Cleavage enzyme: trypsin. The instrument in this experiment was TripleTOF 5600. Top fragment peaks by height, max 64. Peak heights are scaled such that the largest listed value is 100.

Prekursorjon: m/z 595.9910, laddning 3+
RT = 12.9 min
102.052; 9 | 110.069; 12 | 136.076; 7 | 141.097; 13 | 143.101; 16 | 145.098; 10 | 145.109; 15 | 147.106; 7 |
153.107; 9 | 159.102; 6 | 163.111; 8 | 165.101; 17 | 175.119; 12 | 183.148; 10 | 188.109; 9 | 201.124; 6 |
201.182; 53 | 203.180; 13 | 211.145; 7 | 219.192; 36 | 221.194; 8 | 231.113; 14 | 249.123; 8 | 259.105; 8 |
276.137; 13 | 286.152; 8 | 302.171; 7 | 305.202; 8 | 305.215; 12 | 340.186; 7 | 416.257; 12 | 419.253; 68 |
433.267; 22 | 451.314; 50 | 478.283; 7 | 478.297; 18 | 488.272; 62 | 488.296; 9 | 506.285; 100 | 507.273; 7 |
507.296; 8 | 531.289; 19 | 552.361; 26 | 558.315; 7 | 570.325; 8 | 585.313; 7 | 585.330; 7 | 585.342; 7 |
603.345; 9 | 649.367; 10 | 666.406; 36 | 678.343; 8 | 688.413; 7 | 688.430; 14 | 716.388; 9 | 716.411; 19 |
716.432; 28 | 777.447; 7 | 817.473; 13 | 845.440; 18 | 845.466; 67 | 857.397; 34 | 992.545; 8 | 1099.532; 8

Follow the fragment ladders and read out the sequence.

The precursor ion at m/z 595.9910 carries charge 3+, so its neutral mass is 1784.951 Da.

y ions, from the C-terminus, starting at water plus a proton (19.018):
y1 451.314: +432.296 = K(+304.21)
y2 552.361: +101.047 = T
y3 666.406: +114.045 = N
Delta (MH+ - last y): 1119.55 = an unassigned stretch

b ions, from the N-terminus, starting at a proton (1.007):
b1 419.253: +418.246 = N with the terminal +304.21
b2 506.285: +87.032 = S
b3 603.345: +97.060 = P
b4 716.432: +113.087 = L/I
b5 845.466: +129.034 = E
b6 992.545: +147.079 = F

Across the two ladders, b 992.545 to the complement of y 666.406: 128.01 = Q

Answer: the peptide is [iTRAQ8plex]-NSPLEFQNTK[iTRAQ8plex], with calculated mass 1784.988 Da. The masses do not tell L from I, so that choice is not read from the ladders.

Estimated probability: 99%
Matched peaks: 506.29 -> b_2+; 419.25 -> b_1+; 845.47 -> b_5+; 488.27 -> b_2-H2O+; 451.31 -> y_1+; 666.41 -> y_3+; 716.43 -> b_4+; 552.36 -> y_2+; 478.30 -> a_2+; 688.43 -> a_4+; 276.14 -> int. FQ; 817.47 -> a_5+; 305.22 -> intact tag; 183.15 -> int. PL-CO; 649.37 -> y_3-NH3+; 603.35 -> b_3+; 102.05 -> imm(E); 507.30 -> b_2+ isotope; 992.55 -> b_6+; 585.33 -> b_3-H2O+; 777.45 -> y_4-NH3+; 340.19 -> int. PLE; 211.15 -> int. PL